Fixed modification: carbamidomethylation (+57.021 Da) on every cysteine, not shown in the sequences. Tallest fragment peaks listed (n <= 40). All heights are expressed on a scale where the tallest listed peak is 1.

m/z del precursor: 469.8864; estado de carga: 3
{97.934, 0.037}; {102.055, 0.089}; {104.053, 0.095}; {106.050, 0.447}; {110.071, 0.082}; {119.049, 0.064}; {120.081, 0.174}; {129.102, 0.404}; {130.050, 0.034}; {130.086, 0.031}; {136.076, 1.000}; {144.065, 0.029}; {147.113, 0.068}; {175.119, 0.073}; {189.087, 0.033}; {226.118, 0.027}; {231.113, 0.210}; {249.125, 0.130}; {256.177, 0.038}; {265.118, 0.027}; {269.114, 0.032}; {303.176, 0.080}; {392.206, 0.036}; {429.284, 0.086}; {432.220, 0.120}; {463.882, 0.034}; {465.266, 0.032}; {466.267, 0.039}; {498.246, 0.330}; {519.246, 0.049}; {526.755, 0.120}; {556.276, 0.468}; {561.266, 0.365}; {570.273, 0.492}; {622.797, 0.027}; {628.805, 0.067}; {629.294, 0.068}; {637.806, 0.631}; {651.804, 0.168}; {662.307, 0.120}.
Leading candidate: RVPNCRPDGSYS 0.99
Monoisotopic mass: 1406.6361 Da; Precursor error: +0.9 ppm; Intensity explained: 52%; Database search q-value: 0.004; Source protein: Thyroglobulin type-1 domain-containing protein (NEMVEDRAFT_v1g107430, A7S7C1); Protein positions: 90-101; Order not fixed by the main ion series: R1-V2, P3-R6, P7-D8
Peak labels:
  106.050 y(1)
  120.081 b(2)-NH3^2
  136.076 imm. Y
  256.177 b(2)
  269.114 y(2)
  392.206 b(6)^2
  432.220 b(7)-NH3^2
  463.882 prec-H2O^3
  498.246 b(8)^2
  526.755 b(9)^2
  561.266 b(10)-H2O^2
  570.273 b(10)^2
  651.804 b(11)^2

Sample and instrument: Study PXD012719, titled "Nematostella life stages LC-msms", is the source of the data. In terms of species, the sample is from Nematostella vectensis. For digestion, trypsin was used. Fragmentation was carried out by HCD, with Q Exactive as the instrument.